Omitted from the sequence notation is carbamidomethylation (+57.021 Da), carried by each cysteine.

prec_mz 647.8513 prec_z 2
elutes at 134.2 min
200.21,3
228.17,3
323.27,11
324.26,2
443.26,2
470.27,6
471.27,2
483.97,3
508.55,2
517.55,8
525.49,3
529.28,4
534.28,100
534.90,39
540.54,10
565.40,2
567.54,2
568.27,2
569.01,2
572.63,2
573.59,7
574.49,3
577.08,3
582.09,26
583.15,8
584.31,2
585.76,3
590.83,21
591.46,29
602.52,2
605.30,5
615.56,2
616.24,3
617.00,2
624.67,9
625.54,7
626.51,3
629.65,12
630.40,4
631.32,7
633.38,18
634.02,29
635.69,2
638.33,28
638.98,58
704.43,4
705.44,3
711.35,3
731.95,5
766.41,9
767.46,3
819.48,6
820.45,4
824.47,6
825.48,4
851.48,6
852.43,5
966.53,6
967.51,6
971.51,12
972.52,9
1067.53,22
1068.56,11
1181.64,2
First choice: NIPGFPTVRFF (98%)
PTMs: none
Molecular formula: C64H91N15O14
Matched intensity: 42%
Backbone bonds with an ion: 4 of 10
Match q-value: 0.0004
Protein: Sulfhydryl oxidase 1 (QSOX1, O00391)
Position in protein: 114-124
What each peak is:
y4: 568.27
y6: 766.41
y9: 1067.53
y9 2+: 534.28
y10 2+: 590.83
b2: 228.17
b5: 529.28
y10-H2O 2+: 582.09
a2: 200.21
precursor-H2O 2+: 638.98
y6 iso1: 767.46
y9 iso1: 1068.56

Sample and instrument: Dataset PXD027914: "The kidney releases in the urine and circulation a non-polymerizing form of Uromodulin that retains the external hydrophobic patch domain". The biological material was derived from Homo sapiens. The sample: method: Orbitrap Fusion Lumos, chymotrypsin digest, CID. For digestion, chymotrypsin was used. Fragmentation = CID. Expect fragment mass errors of up to 0.5 m/z.